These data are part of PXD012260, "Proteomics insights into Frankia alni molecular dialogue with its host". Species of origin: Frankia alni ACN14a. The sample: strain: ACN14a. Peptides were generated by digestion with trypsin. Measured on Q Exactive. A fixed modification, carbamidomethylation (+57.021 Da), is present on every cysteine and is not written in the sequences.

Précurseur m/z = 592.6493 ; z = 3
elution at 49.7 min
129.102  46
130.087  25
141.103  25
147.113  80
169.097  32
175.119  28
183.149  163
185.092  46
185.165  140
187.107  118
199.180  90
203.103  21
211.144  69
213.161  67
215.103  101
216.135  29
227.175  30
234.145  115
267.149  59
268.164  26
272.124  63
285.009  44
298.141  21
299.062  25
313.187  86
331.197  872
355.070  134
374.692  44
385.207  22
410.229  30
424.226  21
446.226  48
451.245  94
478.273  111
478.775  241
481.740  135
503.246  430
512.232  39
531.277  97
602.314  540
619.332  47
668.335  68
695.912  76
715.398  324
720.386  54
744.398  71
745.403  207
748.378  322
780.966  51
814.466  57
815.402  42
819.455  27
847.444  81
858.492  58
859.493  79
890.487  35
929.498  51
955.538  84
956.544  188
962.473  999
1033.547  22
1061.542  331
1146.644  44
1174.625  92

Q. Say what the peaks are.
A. y1+ +K 147.113 | y2+ +S 234.145 | y3+ +P 331.197 | y4+ +D 446.226 | y5+ +G 503.246 | y6+ +V 602.314 | y7+ +L 715.398 | y8+ +V 814.466 | y9+ +D 929.498 | b3+ +FFR 451.245 | b5+ +PA 619.332 | b6+ +E 748.378 | b6++ 374.692 | b7+ +V 847.444 | b7++ 424.226 | b8+ +D 962.473 | b8++ 481.740 | b9+ +V 1061.542 | b9++ 531.277 | b10+ +L 1174.625 | y1-H2O+ 129.102 | y1-NH3+ 130.087 | y2-H2O+ 216.135 | y3-H2O+ 313.187 | y4-NH3++ 215.103 | a2+ 267.149 | a6+ 720.386 | a7+ 819.455 | a9+ 1033.547 | internal PA-CO 141.103 | internal PA 169.097 | internal PS 185.092 | internal VL-CO 185.165 | internal VL 213.161 | internal VGD 272.124 | internal PAE 298.141 | internal LVGD 385.207 | internal PAEVD 512.232

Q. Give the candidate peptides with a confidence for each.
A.
1. FFRPAEVDVLVGDPSK, 0.99